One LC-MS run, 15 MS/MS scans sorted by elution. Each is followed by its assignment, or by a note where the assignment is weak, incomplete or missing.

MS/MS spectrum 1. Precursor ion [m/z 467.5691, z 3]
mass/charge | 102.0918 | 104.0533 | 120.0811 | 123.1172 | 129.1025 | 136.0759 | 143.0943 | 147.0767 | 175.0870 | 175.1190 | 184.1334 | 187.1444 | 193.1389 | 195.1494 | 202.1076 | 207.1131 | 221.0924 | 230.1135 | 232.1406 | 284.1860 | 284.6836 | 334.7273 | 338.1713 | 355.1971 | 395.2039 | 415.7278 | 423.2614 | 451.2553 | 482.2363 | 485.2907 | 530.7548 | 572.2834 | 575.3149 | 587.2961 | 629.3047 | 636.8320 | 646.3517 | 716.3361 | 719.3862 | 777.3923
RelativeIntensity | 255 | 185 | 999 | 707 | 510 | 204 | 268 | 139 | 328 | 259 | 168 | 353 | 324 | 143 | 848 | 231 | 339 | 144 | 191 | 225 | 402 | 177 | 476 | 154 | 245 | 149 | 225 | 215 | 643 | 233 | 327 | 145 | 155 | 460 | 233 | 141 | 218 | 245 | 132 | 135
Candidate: KGPW[Oxidation]SLSFSYGR (0.60); else KGP[Oxidation]WSLSFSYGR (0.15); else other (0.25)
The site of the modification is ambiguous.
Neutral mass: 1399.685 Da
Peak labels (best match):
F immonium: 120.08
Y immonium: 136.08
y1: 175.12
y2: 232.14
y3: 395.20
y4: 482.24
b5: 572.28
y5: 629.30
y6: 716.34

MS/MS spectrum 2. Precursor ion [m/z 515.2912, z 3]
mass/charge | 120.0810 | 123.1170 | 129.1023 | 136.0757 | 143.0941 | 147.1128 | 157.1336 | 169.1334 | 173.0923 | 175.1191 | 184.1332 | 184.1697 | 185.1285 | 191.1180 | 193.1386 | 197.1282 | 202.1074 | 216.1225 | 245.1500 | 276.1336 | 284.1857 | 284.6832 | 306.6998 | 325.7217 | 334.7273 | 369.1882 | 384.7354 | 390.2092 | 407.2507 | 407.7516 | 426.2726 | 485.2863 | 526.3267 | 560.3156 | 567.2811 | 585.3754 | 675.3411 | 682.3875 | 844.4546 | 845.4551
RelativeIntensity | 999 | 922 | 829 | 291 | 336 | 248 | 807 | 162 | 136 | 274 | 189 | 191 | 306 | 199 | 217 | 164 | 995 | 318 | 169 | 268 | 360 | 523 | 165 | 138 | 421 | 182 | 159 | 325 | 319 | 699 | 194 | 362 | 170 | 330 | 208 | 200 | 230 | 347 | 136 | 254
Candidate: AIVKPVFNN[Deamidated]GISQR (0.70); else other (0.30)
Neutral mass: 1542.852 Da
Peak labels:
F immonium: 120.08
a2: 157.13
y1: 175.12
b2: 185.13
y3: 390.21
y4-18: 485.29
y5: 560.32
y6: 675.34

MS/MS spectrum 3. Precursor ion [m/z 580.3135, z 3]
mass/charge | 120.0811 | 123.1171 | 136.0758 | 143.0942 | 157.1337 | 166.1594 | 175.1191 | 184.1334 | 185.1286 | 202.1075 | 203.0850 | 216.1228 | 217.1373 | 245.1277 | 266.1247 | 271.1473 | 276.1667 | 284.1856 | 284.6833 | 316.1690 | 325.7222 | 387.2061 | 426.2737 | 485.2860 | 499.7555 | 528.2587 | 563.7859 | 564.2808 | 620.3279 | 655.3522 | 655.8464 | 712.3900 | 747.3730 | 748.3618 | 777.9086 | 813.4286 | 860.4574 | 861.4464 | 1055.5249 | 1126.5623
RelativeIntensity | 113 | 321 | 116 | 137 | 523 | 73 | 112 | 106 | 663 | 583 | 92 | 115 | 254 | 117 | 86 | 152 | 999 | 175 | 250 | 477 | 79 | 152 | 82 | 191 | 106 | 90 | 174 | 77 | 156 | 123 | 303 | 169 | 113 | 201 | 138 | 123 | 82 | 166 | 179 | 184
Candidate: IAMLAIAGHLTQQN[Deamidated]TR (0.90)
Mods: deamidation on N14; Theoretical neutral mass: 1737.9196 Da; Neutral mass: 1737.919 Da; Order taken from the database: T11-N14
Peak labels:
a2: 157.13
y1: 175.12
b2: 185.13
AM internal: 203.09
AGH internal: 266.12
y2: 276.17
b3: 316.17
AMLA internal: 387.21
y8^2: 499.76
y10^2: 563.79
y11^2: 620.33
y12^2: 655.85
y13^2: 712.39
y6: 748.36
y14^2: 777.91
y15^2: 813.43
y7: 861.45
y9: 1055.52
y10: 1126.56

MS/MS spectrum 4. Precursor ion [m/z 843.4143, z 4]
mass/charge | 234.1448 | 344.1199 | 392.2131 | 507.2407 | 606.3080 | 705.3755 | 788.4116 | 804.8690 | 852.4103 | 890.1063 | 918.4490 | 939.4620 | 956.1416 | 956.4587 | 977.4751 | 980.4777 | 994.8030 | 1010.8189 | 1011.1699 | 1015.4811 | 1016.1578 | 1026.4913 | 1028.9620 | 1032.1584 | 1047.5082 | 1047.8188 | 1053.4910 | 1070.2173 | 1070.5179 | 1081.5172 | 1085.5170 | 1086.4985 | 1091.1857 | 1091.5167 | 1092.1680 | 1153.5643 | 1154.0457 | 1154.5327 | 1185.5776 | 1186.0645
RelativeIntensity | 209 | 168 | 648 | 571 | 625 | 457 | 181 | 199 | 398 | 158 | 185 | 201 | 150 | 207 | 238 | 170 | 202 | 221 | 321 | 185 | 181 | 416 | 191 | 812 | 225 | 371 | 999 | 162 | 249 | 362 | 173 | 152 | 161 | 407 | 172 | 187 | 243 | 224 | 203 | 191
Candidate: VINDNFGIKEALMTTVHAM[Dioxidation]TATQM[Oxidation]VVDGTSK (0.20); else VINDNFGIKEALM[Dioxidation]TTVHAMTATQM[Oxidation]VVDGTSK (0.15); else other (0.65)
The site of the modification is ambiguous.
Neutral mass: 3369.628 Da
Peak labels (best match):
y2: 234.14
NDN internal: 344.12
y4: 392.21
y5: 507.24
y6: 606.31
y7: 705.38
y8-64: 788.41
y8: 852.41
y25^3: 890.11
y9: 980.48
y28^3: 1015.48
y19^2: 1028.96
y29^3: 1053.49
y10: 1081.52
y20^2: 1085.52
y30^3: 1091.19
y30^3 iso1: 1091.52

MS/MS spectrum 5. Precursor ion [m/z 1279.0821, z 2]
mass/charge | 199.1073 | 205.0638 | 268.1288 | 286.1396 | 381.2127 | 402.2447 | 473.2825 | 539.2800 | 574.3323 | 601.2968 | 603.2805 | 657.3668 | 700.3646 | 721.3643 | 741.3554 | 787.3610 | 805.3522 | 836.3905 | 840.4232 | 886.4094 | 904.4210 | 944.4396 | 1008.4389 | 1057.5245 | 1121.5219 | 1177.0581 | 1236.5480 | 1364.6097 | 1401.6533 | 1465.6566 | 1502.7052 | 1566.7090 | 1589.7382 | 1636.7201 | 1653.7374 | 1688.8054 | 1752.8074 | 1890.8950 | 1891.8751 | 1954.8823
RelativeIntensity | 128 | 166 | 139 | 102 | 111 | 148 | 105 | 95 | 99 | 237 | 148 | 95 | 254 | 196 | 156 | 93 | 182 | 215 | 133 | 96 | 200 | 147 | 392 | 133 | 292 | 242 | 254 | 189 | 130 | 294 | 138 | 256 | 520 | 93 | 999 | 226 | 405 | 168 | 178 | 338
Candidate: GMPTSLW[Dioxidation]VSTTQDLGDDM[Oxidation]TANLR (0.55); else GM[Dioxidation]PTSLWVSTTQDLGDDM[Oxidation]TANLR (0.30); else other (0.15)
The site of the modification is ambiguous.
Protein's organism: Ectocarpus siliculosus; Neutral mass: 2556.150 Da
Peak labels (best match):
PT internal: 199.11
PTS-18 internal: 268.13
PTS internal: 286.14
y3: 402.24
y4: 473.28
y5: 574.33
y6-64: 657.37
y6: 721.36
b7: 805.35
y7: 836.39
b8-18: 886.41
b8: 904.42
y9-64: 944.44
y9: 1008.44
y10-64: 1057.52
y10: 1121.52
y11: 1236.55
y12: 1364.61
y13-64: 1401.65
y13: 1465.66
y14-64: 1502.71
y14: 1566.71
y15-64: 1589.74
y15-17: 1636.72
y15: 1653.74
y16-64: 1688.81
y16: 1752.81

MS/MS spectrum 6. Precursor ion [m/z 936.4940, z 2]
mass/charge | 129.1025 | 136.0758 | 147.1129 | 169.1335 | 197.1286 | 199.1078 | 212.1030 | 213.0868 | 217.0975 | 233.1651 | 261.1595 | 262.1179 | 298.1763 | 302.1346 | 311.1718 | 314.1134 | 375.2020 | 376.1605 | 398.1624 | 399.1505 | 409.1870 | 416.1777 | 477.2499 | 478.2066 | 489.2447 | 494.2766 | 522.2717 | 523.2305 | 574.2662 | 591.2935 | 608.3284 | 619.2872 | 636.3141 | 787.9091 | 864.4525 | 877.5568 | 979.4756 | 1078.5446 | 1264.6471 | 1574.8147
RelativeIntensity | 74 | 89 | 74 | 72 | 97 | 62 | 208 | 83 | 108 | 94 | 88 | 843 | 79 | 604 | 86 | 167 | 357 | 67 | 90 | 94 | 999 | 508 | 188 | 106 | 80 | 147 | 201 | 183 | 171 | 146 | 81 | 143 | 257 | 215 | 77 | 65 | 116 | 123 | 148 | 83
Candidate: VPTPNVSVVDLTC[Propionamide]TLDK (0.35); else other (0.65)
Neutral mass: 1870.973 Da
Peak labels:
y1-18: 129.10
y1: 147.11
a2: 169.13
b2: 197.13
b3: 298.18
y14^2: 787.91
y7: 864.45
y8: 979.48
y9: 1078.54
y11: 1264.65
y14: 1574.81

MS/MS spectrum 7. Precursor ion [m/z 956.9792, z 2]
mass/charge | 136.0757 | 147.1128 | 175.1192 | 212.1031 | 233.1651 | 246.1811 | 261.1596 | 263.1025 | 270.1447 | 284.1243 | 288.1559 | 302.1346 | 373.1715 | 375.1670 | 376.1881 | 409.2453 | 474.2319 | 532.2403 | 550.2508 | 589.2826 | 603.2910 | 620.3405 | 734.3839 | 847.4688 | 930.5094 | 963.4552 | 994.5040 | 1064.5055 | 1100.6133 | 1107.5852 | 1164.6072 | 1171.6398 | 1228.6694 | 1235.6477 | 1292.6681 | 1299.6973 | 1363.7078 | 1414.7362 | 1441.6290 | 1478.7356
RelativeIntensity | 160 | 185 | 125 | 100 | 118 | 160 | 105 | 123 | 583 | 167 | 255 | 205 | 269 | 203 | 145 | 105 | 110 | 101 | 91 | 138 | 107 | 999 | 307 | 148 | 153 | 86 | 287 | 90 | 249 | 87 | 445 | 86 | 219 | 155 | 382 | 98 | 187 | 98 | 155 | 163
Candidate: SSIFDAGAGIM[Oxidation]LNP[Oxidation]NFVK (0.50); else other (0.50)
Neutral mass: 1911.944 Da
Peak labels:
y1: 147.11
IF-28 internal: 233.17
y2: 246.18
IF internal: 261.16
FD internal: 263.10
b3-18: 270.14
b3: 288.16
M[Oxidation]LN internal: 375.17
IFD internal: 376.19
P[Oxidation]NFV internal: 474.23
b5-18: 532.24
b5: 550.25
y5: 620.34
y6: 734.38
y7: 847.47
y8-64: 930.51
y8: 994.50
y10-64: 1100.61
y9: 1107.59
y10: 1164.61
y12-64: 1228.67
y11: 1235.65
y12: 1292.67
y13: 1363.71
y14-64: 1414.74
y14: 1478.74

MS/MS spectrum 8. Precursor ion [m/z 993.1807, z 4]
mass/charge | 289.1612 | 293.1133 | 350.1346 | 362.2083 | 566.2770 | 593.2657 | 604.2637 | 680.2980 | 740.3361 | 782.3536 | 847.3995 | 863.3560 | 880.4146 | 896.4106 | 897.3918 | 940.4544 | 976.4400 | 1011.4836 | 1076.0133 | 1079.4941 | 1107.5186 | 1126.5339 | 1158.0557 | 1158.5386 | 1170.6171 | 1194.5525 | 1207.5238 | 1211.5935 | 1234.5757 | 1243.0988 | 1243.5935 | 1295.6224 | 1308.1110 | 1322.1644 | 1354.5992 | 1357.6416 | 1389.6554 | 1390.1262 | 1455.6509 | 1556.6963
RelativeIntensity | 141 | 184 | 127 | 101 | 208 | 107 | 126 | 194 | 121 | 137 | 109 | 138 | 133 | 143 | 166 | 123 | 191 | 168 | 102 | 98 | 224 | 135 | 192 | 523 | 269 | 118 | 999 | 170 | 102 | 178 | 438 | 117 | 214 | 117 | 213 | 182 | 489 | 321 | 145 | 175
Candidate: ENAAYEGGAIYTDDGSVAN[Deamidated]GEAASVTTFPDDTVFEDNR (0.60); else other (0.40)
Neutral mass: 3968.694 Da
Peak labels:
y2: 289.16
YEG internal: 350.13
y10^2: 604.26
y5: 680.30
b9: 863.36
y7: 880.41
b10: 976.44
y10: 1207.52
y11: 1354.60
y12: 1455.65
y13: 1556.70

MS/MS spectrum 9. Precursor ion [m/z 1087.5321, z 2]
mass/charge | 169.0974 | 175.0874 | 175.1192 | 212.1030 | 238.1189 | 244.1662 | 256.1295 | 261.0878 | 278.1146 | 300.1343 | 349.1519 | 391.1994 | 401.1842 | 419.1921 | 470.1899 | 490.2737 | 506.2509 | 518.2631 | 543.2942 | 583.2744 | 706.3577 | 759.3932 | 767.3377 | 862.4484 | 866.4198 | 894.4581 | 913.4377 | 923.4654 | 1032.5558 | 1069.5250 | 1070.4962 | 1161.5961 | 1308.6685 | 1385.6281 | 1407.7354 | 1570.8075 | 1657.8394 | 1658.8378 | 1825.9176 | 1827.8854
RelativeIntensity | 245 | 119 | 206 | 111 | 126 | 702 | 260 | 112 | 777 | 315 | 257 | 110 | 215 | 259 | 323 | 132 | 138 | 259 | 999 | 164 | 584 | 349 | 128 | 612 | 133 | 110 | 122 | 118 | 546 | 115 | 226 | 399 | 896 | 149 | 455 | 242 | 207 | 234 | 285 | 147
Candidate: YNAPASYVFEGIGVYPW[Oxidation]PK (0.60); else YNAPASYVFEGIGVYP[Oxidation]WPK (0.15); else other (0.25)
The site of the modification is ambiguous.
Neutral mass: 2173.050 Da
Peak labels (best match):
AP internal: 169.10
PAS-18 internal: 238.12
y2: 244.17
PAS internal: 256.13
b2-17: 261.09
b2: 278.11
PW[Oxidation] internal: 300.13
b3: 349.15
PASY internal: 419.19
PASYV internal: 518.26
y4: 543.29
y5: 706.36
b7: 767.34
y7: 862.45
y9: 1032.56
y10: 1161.60
y11: 1308.67
y12: 1407.74
y13: 1570.81
y14: 1657.84
y14 iso1: 1658.84
y16: 1825.92

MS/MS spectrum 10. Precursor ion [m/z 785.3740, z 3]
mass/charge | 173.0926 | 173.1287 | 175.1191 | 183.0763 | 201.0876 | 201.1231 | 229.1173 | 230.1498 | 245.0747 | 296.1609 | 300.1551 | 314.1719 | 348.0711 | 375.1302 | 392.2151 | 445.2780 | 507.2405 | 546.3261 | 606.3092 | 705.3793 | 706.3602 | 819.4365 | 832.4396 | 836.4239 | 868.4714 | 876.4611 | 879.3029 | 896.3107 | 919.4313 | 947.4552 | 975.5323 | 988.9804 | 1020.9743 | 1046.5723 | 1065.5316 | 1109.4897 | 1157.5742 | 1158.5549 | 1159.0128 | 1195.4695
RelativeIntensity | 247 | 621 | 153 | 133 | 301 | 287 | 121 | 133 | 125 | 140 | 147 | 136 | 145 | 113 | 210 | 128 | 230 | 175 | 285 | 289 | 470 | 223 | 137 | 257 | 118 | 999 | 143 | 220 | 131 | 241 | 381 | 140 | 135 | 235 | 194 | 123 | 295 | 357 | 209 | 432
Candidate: EALM[Oxidation]TTVHAM[Oxidation]TATQMVVDGTSK (0.30); else EALMTTVH[Oxidation]AM[Oxidation]TATQMVVDGTSK (0.05); else other (0.65)
The site of the modification is ambiguous.
Neutral mass: 2353.100 Da
Peak labels (best match):
a2: 173.09
b2-18: 183.08
b2: 201.09
b3-18: 296.16
b3: 314.17
y4: 392.22
y5: 507.24
y6: 606.31
y7: 705.38
y8: 836.42
y18^2: 947.46
y19-64^2: 988.98
y19^2: 1020.97
y10: 1065.53

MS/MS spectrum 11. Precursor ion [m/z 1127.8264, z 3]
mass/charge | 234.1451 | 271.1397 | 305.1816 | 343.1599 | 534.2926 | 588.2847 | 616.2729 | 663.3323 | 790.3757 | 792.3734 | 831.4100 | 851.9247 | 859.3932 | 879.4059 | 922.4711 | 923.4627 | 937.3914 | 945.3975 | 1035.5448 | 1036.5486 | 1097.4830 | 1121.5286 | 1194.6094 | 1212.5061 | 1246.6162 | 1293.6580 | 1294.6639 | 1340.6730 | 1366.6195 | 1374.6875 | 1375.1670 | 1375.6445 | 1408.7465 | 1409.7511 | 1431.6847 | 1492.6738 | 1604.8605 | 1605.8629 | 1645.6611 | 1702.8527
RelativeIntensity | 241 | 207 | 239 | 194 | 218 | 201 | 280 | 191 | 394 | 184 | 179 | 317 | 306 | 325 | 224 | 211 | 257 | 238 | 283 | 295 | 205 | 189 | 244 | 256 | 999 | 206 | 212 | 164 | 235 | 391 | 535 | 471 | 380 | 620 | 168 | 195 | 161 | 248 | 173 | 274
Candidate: NVEGSFPGDFTLGGNPFGSSWDAM[Dioxidation]SEETQASK (0.20); else NVEGSFPGDFTLGGNPFGSSW[Dioxidation]DAMSEETQASK (0.15); else other (0.65)
The site of the modification is ambiguous.
Neutral mass: 3380.457 Da
Peak labels (best match):
y2: 234.15
y3: 305.18
b3: 343.16
y5: 534.29
b6-18: 616.27
y6: 663.33
y7: 792.37
y8: 879.41
y17^2: 945.40
b15: 1492.67
y15: 1645.66

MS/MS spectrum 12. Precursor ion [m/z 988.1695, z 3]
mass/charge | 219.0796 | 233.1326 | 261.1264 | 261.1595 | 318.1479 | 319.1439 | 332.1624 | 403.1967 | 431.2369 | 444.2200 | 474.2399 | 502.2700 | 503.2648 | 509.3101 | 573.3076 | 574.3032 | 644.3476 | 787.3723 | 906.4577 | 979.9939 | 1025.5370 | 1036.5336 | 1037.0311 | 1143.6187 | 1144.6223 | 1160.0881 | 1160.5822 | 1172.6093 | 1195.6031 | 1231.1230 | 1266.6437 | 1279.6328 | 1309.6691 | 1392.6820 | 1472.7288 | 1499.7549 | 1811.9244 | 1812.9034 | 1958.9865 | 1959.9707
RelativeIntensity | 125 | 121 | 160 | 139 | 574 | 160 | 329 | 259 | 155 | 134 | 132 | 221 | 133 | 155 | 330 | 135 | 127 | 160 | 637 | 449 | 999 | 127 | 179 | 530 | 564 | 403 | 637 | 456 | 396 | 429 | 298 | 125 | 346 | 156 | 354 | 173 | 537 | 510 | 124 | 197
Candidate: VAM[Oxidation]LAAAGW[Trp->Kynurenin]IFPEIYHFPGNTVLGPDR (0.85); else other (0.15)
Mods: oxidation on M3 and oxidation to kynurenine on W9; Theoretical neutral mass: 2961.4847 Da; Protein's organism: Ectocarpus siliculosus; Neutral mass: 2961.487 Da; Order taken from the database: V1-M3, G8-W9, P12-I14, P18-L23, G24-R27
Peak labels:
AM[Oxidation] internal: 219.08
M[Oxidation]L-28 internal: 233.13
M[Oxidation]L internal: 261.13
IF internal: 261.16
b3: 318.15
AM[Oxidation]L internal: 332.16
b4: 431.24
y4: 444.22
b5: 502.27
b6-64: 509.31
b6: 573.31
b7: 644.35
y16^2: 906.46
y17^2: 979.99
y10: 1025.54
y18^2: 1036.53
y18^2 iso1: 1037.03
y20^2: 1160.09
y20^2 iso1: 1160.58
y11: 1172.61
y21^2: 1195.60
y22^2: 1231.12
y23^2: 1266.64
b24-18^2: 1279.63
y12: 1309.67
y13: 1472.73
y16: 1811.92
y17: 1958.99

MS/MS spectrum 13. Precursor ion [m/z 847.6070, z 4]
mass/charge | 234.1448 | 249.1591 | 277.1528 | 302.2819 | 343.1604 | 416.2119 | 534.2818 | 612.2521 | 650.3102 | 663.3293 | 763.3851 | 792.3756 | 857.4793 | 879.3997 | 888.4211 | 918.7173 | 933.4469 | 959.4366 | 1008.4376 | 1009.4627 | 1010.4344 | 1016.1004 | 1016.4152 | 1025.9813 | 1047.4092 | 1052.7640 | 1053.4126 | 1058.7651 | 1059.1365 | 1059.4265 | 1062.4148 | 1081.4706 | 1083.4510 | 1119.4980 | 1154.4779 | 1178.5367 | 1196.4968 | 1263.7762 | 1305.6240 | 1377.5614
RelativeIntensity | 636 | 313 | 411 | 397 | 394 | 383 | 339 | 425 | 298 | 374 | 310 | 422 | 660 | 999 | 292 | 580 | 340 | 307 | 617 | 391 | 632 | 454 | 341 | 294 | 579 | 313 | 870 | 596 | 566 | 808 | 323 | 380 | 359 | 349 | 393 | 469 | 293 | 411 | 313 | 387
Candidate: NVEGSFPGDFTLGGNPFGSSWDAMSEETQASK and a calcium ion in place of two protons (+37.947 Da), position not fixed by the fragments (0.40); else other (0.60)
Neutral mass: 3386.399 Da
Peak labels:
y2: 234.14
b3: 343.16
y4-17: 416.21
y5: 534.28
y6: 663.33
y7: 792.38
y8: 879.40
y9: 1010.43
y20-18^2: 1053.41
y20^2: 1062.41
y10: 1081.47
y26^2: 1377.56

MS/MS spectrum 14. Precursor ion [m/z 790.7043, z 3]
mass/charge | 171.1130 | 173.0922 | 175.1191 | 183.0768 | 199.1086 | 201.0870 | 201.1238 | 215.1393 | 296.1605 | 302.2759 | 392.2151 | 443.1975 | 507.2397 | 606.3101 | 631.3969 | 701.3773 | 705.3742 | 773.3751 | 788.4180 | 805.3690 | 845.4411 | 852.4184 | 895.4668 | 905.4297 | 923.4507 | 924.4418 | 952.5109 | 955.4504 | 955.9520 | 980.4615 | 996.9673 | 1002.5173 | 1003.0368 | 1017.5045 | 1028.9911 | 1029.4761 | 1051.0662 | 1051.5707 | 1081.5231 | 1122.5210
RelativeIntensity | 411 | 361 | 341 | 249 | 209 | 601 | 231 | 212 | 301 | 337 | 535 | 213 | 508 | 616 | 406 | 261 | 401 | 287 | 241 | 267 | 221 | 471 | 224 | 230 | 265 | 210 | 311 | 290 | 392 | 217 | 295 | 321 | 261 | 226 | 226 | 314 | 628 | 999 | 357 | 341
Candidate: EALMTTVHAM[Dioxidation]TATQM[Oxidation]VVDGTSK (0.20); else EALM[Dioxidation]TTVHAMTATQM[Oxidation]VVDGTSK (0.15); else other (0.65)
The site of the modification is ambiguous.
Neutral mass: 2369.091 Da
Peak labels (best match):
a2: 173.09
b2-18: 183.08
b2: 201.09
b3-18: 296.16
y4: 392.22
y5: 507.24
y6: 606.31
y7: 705.37
y8-64: 788.42
y8: 852.42
y9: 980.46
y19-64^2: 996.97
y19^2: 1028.99
y10: 1081.52

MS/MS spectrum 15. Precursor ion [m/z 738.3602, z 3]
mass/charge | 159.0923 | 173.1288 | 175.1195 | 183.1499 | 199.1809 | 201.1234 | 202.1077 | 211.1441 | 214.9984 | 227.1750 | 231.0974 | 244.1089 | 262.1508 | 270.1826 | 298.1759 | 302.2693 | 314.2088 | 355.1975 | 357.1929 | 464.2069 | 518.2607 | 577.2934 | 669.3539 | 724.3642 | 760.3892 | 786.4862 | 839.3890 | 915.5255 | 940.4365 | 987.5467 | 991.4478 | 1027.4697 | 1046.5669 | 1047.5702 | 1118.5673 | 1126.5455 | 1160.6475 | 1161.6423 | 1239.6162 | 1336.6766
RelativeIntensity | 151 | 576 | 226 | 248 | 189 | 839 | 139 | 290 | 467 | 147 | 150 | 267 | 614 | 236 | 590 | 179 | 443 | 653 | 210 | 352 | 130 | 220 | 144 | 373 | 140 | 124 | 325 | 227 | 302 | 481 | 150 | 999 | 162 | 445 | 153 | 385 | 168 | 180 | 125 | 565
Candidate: [Formyl]-GVIGYTEEPLVSTDFISDSR (0.90)
Mods: formylation on the N-terminus; Theoretical neutral mass: 2212.0536 Da; Protein's organism: Ectocarpus siliculosus; Neutral mass: 2212.059 Da; Order taken from the database: G1-I3, T6-E8, S17-D18
Peak labels:
IS-28 internal: 173.13
y1: 175.12
PL-28 internal: 183.15
IS internal: 201.12
PL internal: 211.14
TE internal: 231.10
y2: 262.15
a3: 270.18
b3: 298.18
b4: 355.20
y4: 464.21
b5: 518.26
y5: 577.29
y6: 724.36
y7: 839.39
y8: 940.44
y9: 1027.47
y10: 1126.55
y11: 1239.62
y12: 1336.68

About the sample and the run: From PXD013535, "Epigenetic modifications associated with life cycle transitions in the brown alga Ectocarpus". The sample material stems from Ectocarpus siliculosus. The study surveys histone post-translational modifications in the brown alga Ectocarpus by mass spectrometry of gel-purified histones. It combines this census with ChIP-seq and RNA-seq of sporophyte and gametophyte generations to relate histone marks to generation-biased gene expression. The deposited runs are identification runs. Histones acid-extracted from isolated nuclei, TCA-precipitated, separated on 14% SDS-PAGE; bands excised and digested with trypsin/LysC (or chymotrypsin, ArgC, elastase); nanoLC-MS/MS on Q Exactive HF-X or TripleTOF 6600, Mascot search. Sample details: strain: Ec32; material: histones from isolated nuclei; extract: acid-extracted histones, SDS-PAGE gel band, protease digest. The digestion used trypsin. The fragmentation method was HCD, and the measurements were made on Q Exactive HF-X.